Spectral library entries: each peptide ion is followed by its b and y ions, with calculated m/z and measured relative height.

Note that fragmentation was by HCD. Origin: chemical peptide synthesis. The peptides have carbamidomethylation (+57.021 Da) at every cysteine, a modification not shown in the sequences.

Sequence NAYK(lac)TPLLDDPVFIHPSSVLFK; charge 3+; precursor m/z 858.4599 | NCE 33
147.113/25% [y1]
186.087/45% [b2]
294.181/29% [y2]
349.151/58% [b3]
407.265/14% [y3]
457.758/6% [y8++]
549.267/16% [b4]
587.835/6% [y10++]
650.314/13% [b5]
680.398/10% [y6]
685.895/27% [y12++]
700.359/6% [b12++]
743.409/9% [y13++]
777.451/100% [y7]
800.922/7% [y14++]
857.464/17% [y15++]
914.509/60% [y8]
962.533/53% [y17++]
1013.056/14% [y18++]
1027.594/23% [y9]
1174.662/15% [y10]
1370.783/89% [y12]
1485.810/22% [y13]
1600.837/25% [y14]
1713.921/11% [y15]

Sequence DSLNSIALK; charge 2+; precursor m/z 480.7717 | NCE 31
147.113/54% [y1]
203.066/31% [b2]
260.197/36% [y2]
316.150/20% [b3]
331.234/23% [y3]
430.193/3% [b4]
444.318/9% [y4]
517.225/2% [b5]
531.350/38% [y5]
645.393/100% [y6]
701.346/1% [b7]
758.477/54% [y7]
814.430/1% [b8]

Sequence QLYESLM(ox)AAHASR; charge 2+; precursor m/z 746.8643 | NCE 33
175.119/42% [y1]
242.150/70% [b2]
262.151/30% [y2]
333.188/46% [y3]
405.213/27% [b3]
470.247/97% [y4]
480.240/16% [y9++]
541.284/60% [y5]
612.321/93% [y6]
626.293/33% [y11++]
759.357/89% [y7]
872.441/43% [y8]
959.473/96% [y9]
1088.515/60% [y10]
1251.579/100% [y11]
1364.663/13% [y12]

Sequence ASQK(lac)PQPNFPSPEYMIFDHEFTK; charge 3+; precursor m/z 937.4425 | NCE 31
147.113/13% [y1]
159.076/12% [b2]
248.160/7% [y2]
287.135/39% [b3]
395.229/12% [y3]
462.233/7% [b8++]
487.251/100% [b4]
518.759/4% [y8++]
524.271/9% [y4]
584.279/32% [y9++]
661.330/41% [y5]
665.810/3% [y10++]
676.336/2% [b12++]
712.362/15% [b6]
776.357/23% [y6]
778.858/24% [y12++]
822.374/4% [y13++]
870.901/44% [y14++]
923.426/56% [y7]
944.435/19% [y15++]
1001.456/5% [y16++]
1036.510/28% [y8]
1049.983/70% [y17++]
1070.526/7% [b9]
1162.538/37% [y19++]
1167.550/10% [y9]
1167.579/1% [b10]
1262.596/1% [y20++]
1326.626/2% [y21++]
1330.614/18% [y10]
1332.607/4% [b22++]
1459.656/2% [y11]
1556.709/17% [y12]
1643.741/10% [y13]
1643.770/10% [b14]
1740.794/35% [y14]
1887.862/2% [y15]
1887.895/2% [b16]

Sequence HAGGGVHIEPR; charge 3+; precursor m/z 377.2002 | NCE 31
175.119/68% [y1]
209.103/46% [b2]
257.653/1% [y4++]
266.125/17% [b3]
272.172/100% [y2]
308.651/41% [b7++]
323.146/5% [b4]
326.182/51% [y5++]
365.193/7% [b8++]
375.716/2% [y6++]
380.168/32% [b5]
401.214/23% [y3]
404.227/6% [y7++]
429.714/12% [b9++]
432.738/2% [y8++]
461.249/28% [y9++]
478.241/3% [b10++]
479.236/59% [b6]
496.767/28% [y10++]
514.298/58% [y4]
616.295/7% [b7]
651.357/16% [y5]
750.426/1% [y6]
807.447/1% [y7]
864.469/1% [y8]
921.490/1% [y9]

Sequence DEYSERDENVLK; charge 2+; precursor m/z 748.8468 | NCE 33
147.113/48% [y1]
245.077/26% [b2]
260.197/41% [y2]
359.265/5% [y3]
408.140/5% [b3]
448.175/1% [b7++]
473.308/6% [y4]
545.280/2% [y9++]
569.718/12% [b9++]
602.351/6% [y5]
619.252/7% [b10++]
626.812/14% [y10++]
691.333/15% [y11++]
780.316/7% [b6]
873.479/3% [y7]
895.343/16% [b7]
1002.521/2% [y8]
1024.385/26% [b8]
1089.553/8% [y9]
1138.428/100% [b9]
1237.497/71% [b10]
1252.617/9% [y10]
1350.581/39% [b11]

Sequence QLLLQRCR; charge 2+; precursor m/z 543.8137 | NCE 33
175.119/6% [y1]
242.150/100% [b2]
355.234/35% [b3]
366.700/1% [y5++]
468.318/3% [b4]
619.309/79% [y4]
732.393/59% [y5]
845.477/36% [y6]
912.508/1% [b7]

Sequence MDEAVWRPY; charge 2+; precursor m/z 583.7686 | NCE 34
247.075/57% [b2]
279.134/30% [y2]
360.695/1% [y5++]
376.117/30% [b3]
435.235/24% [y3]
447.154/19% [b4]
546.223/2% [b5]
621.314/100% [y4]
720.383/60% [y5]
732.302/1% [b6]
791.420/60% [y6]
888.403/8% [b7]
920.462/49% [y7]
1035.489/55% [y8]

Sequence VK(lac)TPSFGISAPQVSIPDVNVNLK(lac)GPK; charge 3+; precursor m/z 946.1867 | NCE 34
147.113/18% [y1]
201.123/10% [b3++]
244.166/6% [y2]
251.155/2% [y4++]
300.192/100% [b2]
395.211/2% [b7++]
401.239/13% [b3]
501.303/3% [y4]
585.324/5% [b5]
728.430/10% [y6]
789.414/3% [b7]
827.499/4% [y7]
1005.531/13% [b19++]
1155.637/14% [y10]
1252.690/4% [y11]
1268.687/21% [b23++]
1269.184/19% [y24++]
1584.863/6% [b15]